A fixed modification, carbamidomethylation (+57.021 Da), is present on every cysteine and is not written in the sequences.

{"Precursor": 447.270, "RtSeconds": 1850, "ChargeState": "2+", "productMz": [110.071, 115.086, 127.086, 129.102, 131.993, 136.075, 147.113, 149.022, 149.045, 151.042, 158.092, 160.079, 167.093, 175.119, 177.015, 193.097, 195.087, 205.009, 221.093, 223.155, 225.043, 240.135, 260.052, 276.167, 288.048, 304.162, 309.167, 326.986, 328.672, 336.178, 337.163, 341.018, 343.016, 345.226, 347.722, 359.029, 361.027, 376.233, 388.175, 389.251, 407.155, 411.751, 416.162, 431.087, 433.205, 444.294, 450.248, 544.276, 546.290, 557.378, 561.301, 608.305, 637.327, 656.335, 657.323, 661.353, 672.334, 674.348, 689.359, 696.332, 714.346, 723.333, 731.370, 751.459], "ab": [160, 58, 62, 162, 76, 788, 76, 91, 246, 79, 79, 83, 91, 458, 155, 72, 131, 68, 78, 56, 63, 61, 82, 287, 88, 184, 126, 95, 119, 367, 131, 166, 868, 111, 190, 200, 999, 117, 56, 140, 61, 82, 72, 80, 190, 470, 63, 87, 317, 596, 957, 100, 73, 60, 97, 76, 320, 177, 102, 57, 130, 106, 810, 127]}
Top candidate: AAGHIVAVR
How sure: 0.99
Also possible: none close
Calculated mass: 892.5243 Da | Cleavages seen: 7 of 8 | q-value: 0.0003 | Measured neutral mass: 892.525 Da
Peak assignments: y5 = 557.378, y4 = 444.294, y1 = 175.119, y6^2 = 347.722, immonium H = 110.071, b4 = 337.163, y7 = 751.459, a4 = 309.167, y7^2 = 376.233, y3 = 345.226, b4-H2O^2 = 160.079, y8^2 = 411.751, y1-NH3 = 158.092, b5 = 450.248, a2 = 115.086
Probably mixed in: YGQLEER (2+, m/z 447.72): b2 = 221.093, y2 = 304.162, y3 = 433.205, y4 = 546.290, y5 = 674.348, y6 = 731.370

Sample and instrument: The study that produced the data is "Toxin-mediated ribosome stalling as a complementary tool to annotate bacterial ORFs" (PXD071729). The sample was obtained from Mycobacterium tuberculosis H37Rv. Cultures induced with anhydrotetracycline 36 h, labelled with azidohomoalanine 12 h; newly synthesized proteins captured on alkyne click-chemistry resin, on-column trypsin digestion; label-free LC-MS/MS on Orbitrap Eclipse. Cleaved with trypsin. Recorded on Orbitrap Eclipse.